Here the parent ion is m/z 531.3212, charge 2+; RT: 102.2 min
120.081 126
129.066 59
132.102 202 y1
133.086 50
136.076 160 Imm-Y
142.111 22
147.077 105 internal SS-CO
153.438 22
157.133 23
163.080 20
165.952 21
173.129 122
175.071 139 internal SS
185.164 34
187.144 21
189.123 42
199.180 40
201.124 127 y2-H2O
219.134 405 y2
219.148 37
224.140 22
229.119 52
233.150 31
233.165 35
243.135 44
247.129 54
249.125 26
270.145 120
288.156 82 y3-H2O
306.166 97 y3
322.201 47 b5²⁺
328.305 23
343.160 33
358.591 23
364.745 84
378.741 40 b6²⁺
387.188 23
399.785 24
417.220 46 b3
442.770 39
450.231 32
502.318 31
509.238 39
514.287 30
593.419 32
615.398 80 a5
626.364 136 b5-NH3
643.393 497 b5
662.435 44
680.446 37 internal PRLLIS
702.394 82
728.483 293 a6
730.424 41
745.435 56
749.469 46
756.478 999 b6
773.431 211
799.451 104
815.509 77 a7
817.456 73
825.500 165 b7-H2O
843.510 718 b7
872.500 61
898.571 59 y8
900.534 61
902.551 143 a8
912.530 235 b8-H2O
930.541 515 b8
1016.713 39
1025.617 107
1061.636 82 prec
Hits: {"YPRLLISSL": "confident"}
Modified residues: none | Monoisotopic mass: 1060.6281 Da | Precursor error: -0.2 ppm | Matched intensity: 70% | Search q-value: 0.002 | Source protein: IgGFc-binding protein (FCGBP, Q9Y6R7) | Location: 52-60 | Taxon: Homo sapiens | Neutral mass: 1060.628 Da

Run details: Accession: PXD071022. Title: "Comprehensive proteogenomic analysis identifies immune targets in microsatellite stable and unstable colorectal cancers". Species sampled: Homo sapiens. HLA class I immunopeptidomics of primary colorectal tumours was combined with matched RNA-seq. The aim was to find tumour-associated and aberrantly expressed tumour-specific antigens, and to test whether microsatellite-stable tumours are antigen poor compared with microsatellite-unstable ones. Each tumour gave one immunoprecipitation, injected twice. The sample: material: primary tumor tissue (colon); clinical group: colorectal adenocarcinoma; extract: HLA class I peptides (W6/32 immunoprecipitation). No protease step here; the peptides were measured undigested. Data were collected on Orbitrap Ascend.